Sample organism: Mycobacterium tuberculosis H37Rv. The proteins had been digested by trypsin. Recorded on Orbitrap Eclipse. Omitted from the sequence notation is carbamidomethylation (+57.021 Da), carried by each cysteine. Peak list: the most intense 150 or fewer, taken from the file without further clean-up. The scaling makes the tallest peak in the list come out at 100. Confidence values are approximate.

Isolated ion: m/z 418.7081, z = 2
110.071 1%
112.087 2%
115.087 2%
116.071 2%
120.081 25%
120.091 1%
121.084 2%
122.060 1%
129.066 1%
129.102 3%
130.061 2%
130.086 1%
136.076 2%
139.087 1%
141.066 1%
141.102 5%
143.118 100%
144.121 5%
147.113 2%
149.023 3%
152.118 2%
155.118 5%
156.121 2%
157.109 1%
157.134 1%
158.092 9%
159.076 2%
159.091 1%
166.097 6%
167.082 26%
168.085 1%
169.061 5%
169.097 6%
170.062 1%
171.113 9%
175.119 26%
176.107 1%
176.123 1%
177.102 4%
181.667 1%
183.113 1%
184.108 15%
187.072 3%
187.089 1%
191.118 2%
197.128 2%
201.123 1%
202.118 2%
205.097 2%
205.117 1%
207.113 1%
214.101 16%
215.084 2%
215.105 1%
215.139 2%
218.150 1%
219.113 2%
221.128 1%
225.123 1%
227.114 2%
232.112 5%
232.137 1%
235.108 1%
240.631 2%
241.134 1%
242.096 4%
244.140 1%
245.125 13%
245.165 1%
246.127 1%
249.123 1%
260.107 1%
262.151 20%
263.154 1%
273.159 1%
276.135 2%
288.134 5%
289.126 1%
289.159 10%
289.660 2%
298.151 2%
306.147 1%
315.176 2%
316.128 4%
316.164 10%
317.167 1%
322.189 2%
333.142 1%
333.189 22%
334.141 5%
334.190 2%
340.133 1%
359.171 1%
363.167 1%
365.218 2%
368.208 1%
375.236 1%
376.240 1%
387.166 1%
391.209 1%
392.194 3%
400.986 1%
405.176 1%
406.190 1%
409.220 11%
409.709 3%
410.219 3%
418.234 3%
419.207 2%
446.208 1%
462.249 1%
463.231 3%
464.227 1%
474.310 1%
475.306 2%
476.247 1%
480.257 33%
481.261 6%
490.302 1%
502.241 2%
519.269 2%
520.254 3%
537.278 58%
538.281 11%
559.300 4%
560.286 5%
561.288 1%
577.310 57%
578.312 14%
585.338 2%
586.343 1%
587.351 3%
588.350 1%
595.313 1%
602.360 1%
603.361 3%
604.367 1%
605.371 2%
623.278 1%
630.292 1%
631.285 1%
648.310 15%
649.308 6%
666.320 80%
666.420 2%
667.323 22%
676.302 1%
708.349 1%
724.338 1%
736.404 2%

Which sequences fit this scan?
- QMPAFSR	very strong

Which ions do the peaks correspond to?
{"175.119": "y1+", "262.151": "y2+", "409.220": "y3+", "480.257": "y4+", "240.631": "y4++", "577.310": "y5+", "289.159": "y5++", "708.349": "y6+", "260.107": "b2+", "157.109": "y1-H2O+", "158.092": "y1-NH3+", "244.140": "y2-H2O+", "245.125": "y2-NH3+", "391.209": "y3-H2O+", "392.194": "y3-NH3+", "462.249": "y4-H2O+", "463.231": "y4-NH3+", "559.300": "y5-H2O+", "560.286": "y5-NH3+", "242.096": "b2-H2O+", "340.133": "b3-NH3+", "232.112": "a2+", "288.134": "internal-AFS-H2O", "306.147": "internal-AFS", "316.164": "internal-PAF", "112.087": "R-NH3 immonium", "120.081": "F immonium", "121.084": "F immonium isotope", "176.123": "y1+ isotope", "241.134": "y4++ isotope", "246.127": "y2-NH3+ isotope", "263.154": "y2+ isotope", "289.660": "y5++ isotope", "317.167": "internal-PAF isotope", "410.219": "y3+ isotope", "481.261": "y4+ isotope", "561.288": "y5-NH3+ isotope", "578.312": "y5+ isotope"}

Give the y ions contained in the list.
y1, y2, y3, y4, y5 and y6.

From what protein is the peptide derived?
Long-chain-fatty-acid--AMP ligase FadD26 (fadD26, P9WQ43), residues 156 to 162.

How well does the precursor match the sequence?
Taking 418.7078 as the calculated m/z, the error equals +0.7 ppm.

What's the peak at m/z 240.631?
At m/z 240.631 the ion is y4++, which denotes the last 4 residues (AFSR), charge 2+.